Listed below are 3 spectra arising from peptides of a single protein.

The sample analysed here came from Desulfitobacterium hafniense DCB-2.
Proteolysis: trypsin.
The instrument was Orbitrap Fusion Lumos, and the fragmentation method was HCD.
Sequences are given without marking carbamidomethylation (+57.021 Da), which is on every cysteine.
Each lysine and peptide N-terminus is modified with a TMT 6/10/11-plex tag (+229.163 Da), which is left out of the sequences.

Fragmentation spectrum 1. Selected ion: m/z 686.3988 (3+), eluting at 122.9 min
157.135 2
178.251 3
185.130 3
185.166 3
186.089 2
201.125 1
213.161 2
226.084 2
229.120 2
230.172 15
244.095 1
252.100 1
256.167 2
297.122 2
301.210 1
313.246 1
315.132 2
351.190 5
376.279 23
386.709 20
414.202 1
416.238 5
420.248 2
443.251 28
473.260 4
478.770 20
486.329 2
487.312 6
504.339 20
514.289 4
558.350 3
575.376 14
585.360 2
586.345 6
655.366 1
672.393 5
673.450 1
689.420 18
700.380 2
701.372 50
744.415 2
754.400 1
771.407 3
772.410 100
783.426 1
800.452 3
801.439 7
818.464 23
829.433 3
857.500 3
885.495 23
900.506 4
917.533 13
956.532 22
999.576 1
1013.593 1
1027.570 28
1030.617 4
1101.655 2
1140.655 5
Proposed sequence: ADGLDALAALVENAQK
Assignment confidence: 0.99
Lower-ranked matches: none
Fragment annotation: AL-CO internal 157.135, AL internal 185.130, LV-CO internal 185.166, NA internal 186.089, LD-CO internal 201.125, LV internal 213.161, EN-H2O internal 226.084, LD internal 229.120, tag ion 230.172, EN internal 244.095, ALA internal 256.167, ENA-H2O internal 297.122, b1 301.210, ENA internal 315.132, y1 376.279, VENA internal 414.202, b2 416.238, b3 473.260, y2-H2O 486.329, y2-NH3 487.312, y2 504.339, y3-NH3 558.350, y3 575.376, b4 586.345, y4-NH3 672.393, y4 689.420, b5 701.372, a6 744.415, b6-H2O 754.400, b6 772.410, y5-H2O 800.452, y5-NH3 801.439, y5 818.464, a7 857.500, b7 885.495, y6-NH3 900.506, y6 917.533, b8 956.532, a9 999.576, y7-NH3 1013.593, b9 1027.570, y7 1030.617, y8 1101.655, b10 1140.655

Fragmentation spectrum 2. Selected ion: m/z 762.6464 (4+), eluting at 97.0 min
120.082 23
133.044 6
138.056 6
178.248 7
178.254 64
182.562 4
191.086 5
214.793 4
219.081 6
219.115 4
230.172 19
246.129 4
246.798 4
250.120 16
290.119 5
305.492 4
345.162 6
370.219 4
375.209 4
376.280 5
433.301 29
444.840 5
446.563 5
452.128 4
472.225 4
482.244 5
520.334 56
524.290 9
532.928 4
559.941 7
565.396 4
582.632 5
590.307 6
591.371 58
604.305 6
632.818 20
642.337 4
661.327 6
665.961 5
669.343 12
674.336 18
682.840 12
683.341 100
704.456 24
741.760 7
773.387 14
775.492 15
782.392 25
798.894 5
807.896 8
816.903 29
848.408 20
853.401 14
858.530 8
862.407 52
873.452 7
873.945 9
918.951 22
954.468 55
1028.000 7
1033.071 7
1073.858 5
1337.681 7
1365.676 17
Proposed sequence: KNCGECGTPTCLAFAM(ox)ALASGK
Assignment confidence: 0.99
Lower-ranked matches: none
Fragment annotation: imm(F) 120.082, imm(C(cam)) 133.044, AM(ox)-CO internal 191.086, AM(ox) internal 219.081, AF internal 219.115, tag ion 230.172, AM(ox)A internal 290.119, CLA internal 345.162, y1 376.280, y2 433.301, PTCL internal 472.225, y3 520.334, b5^2 524.290, y4 591.371, b6^2 604.305, b7^2 632.818, b8-H2O^2 674.336, b8^2 683.341, y5 704.456, b10-H2O^2 773.387, y6 775.492, b10^2 782.392, b11-H2O^2 853.401, y7-CH4SO 858.530, b11^2 862.407, b12^2 918.951, b13^2 954.468, b14^2 1028.000, a8 1337.681, b8 1365.676

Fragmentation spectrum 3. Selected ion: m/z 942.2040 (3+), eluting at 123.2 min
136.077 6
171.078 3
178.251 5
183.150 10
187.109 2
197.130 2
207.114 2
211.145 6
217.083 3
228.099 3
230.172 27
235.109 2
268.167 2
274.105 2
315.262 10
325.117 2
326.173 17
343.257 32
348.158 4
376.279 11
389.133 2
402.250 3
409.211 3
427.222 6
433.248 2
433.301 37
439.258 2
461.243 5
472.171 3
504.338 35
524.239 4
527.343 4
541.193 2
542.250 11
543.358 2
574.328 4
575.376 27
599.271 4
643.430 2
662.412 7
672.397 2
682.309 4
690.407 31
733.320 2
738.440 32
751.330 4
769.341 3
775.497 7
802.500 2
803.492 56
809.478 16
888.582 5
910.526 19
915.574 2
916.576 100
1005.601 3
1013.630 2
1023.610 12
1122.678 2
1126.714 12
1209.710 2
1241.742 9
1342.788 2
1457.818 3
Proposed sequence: IPSYILPIDTDGTSVLTAYAAGK
Assignment confidence: 0.99
Lower-ranked matches: none
Fragment annotation: imm(Y) 136.077, LP-CO internal 183.150, SV internal 187.109, AY-CO internal 207.114, LP internal 211.145, DT internal 217.083, tag ion 230.172, AY internal 235.109, TDG internal 274.105, a1 315.262, PID internal 326.173, b1 343.257, PSY internal 348.158, y1 376.279, DTDG internal 389.133, PIDT internal 427.222, y2 433.301, LPID internal 439.258, PSYI internal 461.243, y3 504.338, b3 527.343, PIDTD internal 542.250, PSYIL internal 574.328, y4 575.376, PIDTDG internal 599.271, a4 662.412, b4-H2O 672.397, b4 690.407, y5 738.440, a5 775.497, b5 803.492, y6 809.478, a6 888.582, y7 910.526, b6 916.576, y8-H2O 1005.601, b7 1013.630, y8 1023.610, y9 1122.678, b8 1126.714, y10 1209.710, b9 1241.742, b10 1342.788, b11 1457.818

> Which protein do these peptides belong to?
CO dehydrogenase/acetyl-CoA synthase delta subunit, TIM barrel (Dhaf_2796, B8FXA1).

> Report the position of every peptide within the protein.
KNCGECGTPTCLAFAMALASGK (15-36), ADGLDALAALVENAQK (205-220), IPSYILPIDTDGTSVLTAYAAGK (356-378).

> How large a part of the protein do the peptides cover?
They account for 61 of the protein's 440 residues (14%).